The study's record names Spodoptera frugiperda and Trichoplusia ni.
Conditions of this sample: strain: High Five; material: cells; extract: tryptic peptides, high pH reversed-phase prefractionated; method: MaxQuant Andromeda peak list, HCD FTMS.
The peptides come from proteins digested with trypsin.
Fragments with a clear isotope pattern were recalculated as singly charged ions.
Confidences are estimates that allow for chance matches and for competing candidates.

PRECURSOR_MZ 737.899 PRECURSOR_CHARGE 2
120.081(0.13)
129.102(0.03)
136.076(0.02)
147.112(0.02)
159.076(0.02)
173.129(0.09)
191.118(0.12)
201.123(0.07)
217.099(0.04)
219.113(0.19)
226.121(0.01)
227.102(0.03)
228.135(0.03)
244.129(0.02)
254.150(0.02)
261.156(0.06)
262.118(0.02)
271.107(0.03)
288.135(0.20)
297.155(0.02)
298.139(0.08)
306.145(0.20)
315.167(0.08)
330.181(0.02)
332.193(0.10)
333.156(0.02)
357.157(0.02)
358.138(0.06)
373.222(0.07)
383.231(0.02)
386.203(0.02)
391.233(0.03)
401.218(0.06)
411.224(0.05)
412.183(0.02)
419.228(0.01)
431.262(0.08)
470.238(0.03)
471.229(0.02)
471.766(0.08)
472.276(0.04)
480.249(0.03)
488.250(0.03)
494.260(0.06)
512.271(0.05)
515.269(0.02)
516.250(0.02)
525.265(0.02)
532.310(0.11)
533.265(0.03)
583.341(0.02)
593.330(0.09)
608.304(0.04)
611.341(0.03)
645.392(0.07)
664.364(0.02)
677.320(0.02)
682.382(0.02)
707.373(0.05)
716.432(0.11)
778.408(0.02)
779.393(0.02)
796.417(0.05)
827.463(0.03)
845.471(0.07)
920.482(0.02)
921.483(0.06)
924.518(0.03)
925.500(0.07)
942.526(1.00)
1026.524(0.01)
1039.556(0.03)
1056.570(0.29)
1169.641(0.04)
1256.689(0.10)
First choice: FASLNPEALTVANK (prob. 99%)
Modified residues: none | Matched intensity: 77% | Bond coverage: 13 of 13 | Protein match: Antichymotrypsin-1-like isoform X6 (LOC113502733, A0A7E5WHV3) | Protein's organism: Trichoplusia ni | Measured neutral mass: 1473.783 Da
Ions assigned:
- y9+, 942.53
- y10+, 1056.57
- b3+, 306.15
- b3-H2O+, 288.14
- b2+, 219.11
- Imm-F, 120.08
- a2+, 191.12
- y7+, 716.43
- y5+, 532.31
- y12+, 1256.69
- y3+, 332.19
- internal-SL-CO, 173.13
- y3-NH3+, 315.17
- internal-PEA, 298.14
- y9++, 471.77
- y4+, 431.26
- y8+, 845.47
- internal-SL, 201.12
- y9-NH3+, 925.50
- y6+, 645.39
- b4-H2O+, 401.22
- y2+, 261.16
- internal-PEALT, 512.27
- internal-PEAL, 411.22
- a4+, 391.23
- internal-PE, 227.10
- internal-LN, 228.14
- y9-H2O+, 924.52
- internal-PEALTV, 611.34
- y1-H2O+, 129.10
- y8-H2O+, 827.46
- y1+, 147.11
- internal-NPEA, 412.18
- b5-NH3+, 516.25
- y13++, 664.36
- y2-NH3+, 244.13
- internal-ASLN, 386.20
- internal-AS, 159.08
- b4+, 419.23
- b10-H2O+, 1026.52